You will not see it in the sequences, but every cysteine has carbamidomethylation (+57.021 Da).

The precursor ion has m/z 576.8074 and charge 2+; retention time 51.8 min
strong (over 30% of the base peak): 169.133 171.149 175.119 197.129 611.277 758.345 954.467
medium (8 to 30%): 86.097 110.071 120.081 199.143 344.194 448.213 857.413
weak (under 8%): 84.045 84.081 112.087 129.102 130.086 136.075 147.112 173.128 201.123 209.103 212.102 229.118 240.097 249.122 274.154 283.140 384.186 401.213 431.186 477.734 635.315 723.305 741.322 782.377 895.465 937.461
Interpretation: VVPVFYGTDR
Assignment confidence: near certain
Elemental formula: C54H81N13O15 | Monoisotopic mass: 1151.5975 Da | Intensity explained: 82% | Cleavages seen: 6 of 9 | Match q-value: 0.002
Annotated peaks: 112.087 (imm R-NH3), 120.081 (imm F), 136.075 (imm Y), 169.133 (internal VP-CO), 171.149 (a2), 175.119 (y1), 197.129 (internal VP), 199.143 (b2), 344.194 (internal PVF), 431.186 (y4-NH3), 448.213 (y4), 477.734 (y8++), 611.277 (y5), 741.322 (y6-NH3), 758.345 (y6), 857.413 (y7), 954.467 (y8)

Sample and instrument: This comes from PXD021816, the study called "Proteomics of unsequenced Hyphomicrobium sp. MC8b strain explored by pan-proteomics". The sample analysed here came from Hyphomicrobium sp. MC8b. Experimental condition: strain: MC8b; material: cells; medium: mineral minimal medium; time: exponential phase; genome: PRJEB40967. Protein digestion was performed with trypsin. Acquisition was done on Q Exactive HF.